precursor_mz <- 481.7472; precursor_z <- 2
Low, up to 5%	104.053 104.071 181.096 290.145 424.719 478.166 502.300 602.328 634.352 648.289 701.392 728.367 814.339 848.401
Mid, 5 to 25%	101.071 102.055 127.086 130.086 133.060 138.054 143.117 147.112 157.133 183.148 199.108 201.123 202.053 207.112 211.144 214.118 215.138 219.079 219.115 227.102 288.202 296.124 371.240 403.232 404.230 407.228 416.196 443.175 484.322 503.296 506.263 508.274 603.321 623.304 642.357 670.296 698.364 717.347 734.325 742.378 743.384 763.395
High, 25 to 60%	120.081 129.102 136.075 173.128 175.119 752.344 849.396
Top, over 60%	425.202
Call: LPEDTPYK
Est. probability: 99%
Runners-up: none close
Calculated monoisotopic mass: 961.4757 Da
Matched intensity: 44%
Protein: Sucrose synthase (MARPO_0122s0057, A0A2R6W9W3)
Position in protein: 215-222
Organism: Marchantia polymorpha
Residues the ladder does not order: P6-Y7
Assignments: y7^2 = 425.202, immonium Y = 136.075, y7 = 849.396, y1-H2O = 129.102, y6 = 752.344, y1 = 147.112, y3 = 407.228, y4 = 508.274, y5 = 623.304, y1-NH3 = 130.086, b2 = 211.144, a2 = 183.148, y7-H2O^2 = 416.196, internal PEDT = 443.175, immonium E = 102.055

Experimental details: Taxon: Marchantia polymorpha. The sample: run type: fraction series; material: thallus with rhizoids; pooled conditions: Tak-1, Tak-2, Mpfer-1, Mpmri-1; extract: strong cation exchange fractionation; fraction: SCX fraction 6. Proteins were digested with trypsin. Acquired on Q Exactive Plus with HCD.